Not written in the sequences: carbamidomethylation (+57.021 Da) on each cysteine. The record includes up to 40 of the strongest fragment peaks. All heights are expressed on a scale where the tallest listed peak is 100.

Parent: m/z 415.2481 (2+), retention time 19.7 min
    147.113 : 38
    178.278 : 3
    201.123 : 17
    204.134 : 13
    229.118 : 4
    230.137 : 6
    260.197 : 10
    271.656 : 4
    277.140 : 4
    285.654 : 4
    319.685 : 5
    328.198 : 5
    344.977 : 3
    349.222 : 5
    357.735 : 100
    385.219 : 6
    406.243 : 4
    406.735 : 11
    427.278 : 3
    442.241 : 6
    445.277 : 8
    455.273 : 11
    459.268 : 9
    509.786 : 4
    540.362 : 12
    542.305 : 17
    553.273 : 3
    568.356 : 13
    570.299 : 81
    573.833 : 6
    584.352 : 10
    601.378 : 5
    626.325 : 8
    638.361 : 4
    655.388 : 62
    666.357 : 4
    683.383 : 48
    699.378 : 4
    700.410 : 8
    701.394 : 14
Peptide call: DLRGQLK
How sure: 0.99
Mods: none
Bonds covered: 6 of 6
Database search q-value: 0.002
Residues the ladder does not order: none
Fragment annotation: y1 at 147.113 | y2 at 260.197 | y4 at 445.277 | y5 at 601.378 | y6++ at 357.735 | b2 at 229.118 | b3 at 385.219 | b4 at 442.241 | b5 at 570.299 | b5++ at 285.654 | b6 at 683.383 | y5-NH3 at 584.352 | y6-NH3++ at 349.222 | b5-NH3 at 553.273 | b5-NH3++ at 277.140 | b6-NH3 at 666.357 | a2 at 201.123 | a5 at 542.305 | a6 at 655.388 | precursor-H2O++ at 406.243 | precursor-NH3++ at 406.735 | internal-LRGQ at 455.273

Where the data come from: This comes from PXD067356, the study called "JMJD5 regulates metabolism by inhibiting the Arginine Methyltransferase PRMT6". The study covers Homo sapiens and Mus musculus. Recorded for this sample: genotype: JMJD5 catalytically dead mutant. Protein cleavage by trypsin. MS2 spectra: HCD, acquired on Orbitrap Fusion Lumos.